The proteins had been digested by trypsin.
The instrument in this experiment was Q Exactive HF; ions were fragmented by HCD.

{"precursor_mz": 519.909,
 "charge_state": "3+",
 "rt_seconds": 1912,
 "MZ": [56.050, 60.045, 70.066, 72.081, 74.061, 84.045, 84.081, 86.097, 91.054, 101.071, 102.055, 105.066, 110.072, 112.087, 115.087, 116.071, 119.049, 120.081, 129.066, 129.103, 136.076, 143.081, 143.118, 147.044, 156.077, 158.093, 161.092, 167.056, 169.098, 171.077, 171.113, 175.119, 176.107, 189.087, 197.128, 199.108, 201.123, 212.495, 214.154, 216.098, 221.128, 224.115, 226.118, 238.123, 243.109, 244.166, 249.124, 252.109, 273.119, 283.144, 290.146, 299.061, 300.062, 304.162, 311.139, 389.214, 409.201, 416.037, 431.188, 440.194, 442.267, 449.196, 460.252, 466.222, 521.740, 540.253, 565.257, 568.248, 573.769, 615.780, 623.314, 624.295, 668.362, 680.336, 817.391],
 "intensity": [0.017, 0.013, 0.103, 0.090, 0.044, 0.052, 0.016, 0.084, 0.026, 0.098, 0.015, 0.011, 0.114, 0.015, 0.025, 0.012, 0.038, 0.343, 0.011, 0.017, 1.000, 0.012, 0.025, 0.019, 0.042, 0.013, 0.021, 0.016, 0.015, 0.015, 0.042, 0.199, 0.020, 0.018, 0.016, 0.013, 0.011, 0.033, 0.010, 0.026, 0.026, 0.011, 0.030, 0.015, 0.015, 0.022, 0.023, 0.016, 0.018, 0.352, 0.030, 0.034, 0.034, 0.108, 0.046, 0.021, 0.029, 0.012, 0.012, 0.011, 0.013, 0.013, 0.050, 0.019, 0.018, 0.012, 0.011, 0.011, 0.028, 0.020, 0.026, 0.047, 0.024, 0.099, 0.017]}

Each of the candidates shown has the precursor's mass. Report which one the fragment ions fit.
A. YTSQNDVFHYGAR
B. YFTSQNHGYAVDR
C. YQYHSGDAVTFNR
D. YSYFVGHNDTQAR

Result: B, YFTSQNHGYAVDR. b and y ions with a match: 1 for A, 12 for B, 1 for C and 1 for D.

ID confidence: 0.99
Peaks accounted for:
60.045: imm S
72.081: imm V
74.061: imm T
84.045: imm Q-NH3
101.071: imm Q
110.072: imm H
112.087: imm R-NH3
120.081: imm F
136.076: imm Y
143.118: internal-AV-CO
158.093: y1-NH3
161.092: internal-TS-CO
171.077: internal-TS-H2O
171.113: internal-AV
175.119: y1
189.087: internal-TS
216.098: internal-SQ
221.128: internal-FT-CO
224.115: internal-NH-CO
243.109: internal-QN
249.124: internal-FT
252.109: internal-NH
273.119: y2-NH3
283.144: a2
290.146: y2
311.139: b2
389.214: y3
409.201: y7 2+
431.188: internal-TSQN
460.252: y4
466.222: y8 2+
521.740: y9-NH3 2+
565.257: y10-NH3 2+
573.769: y10 2+
615.780: y11-NH3 2+
623.314: y5
624.295: y11 2+
680.336: y6
817.391: y7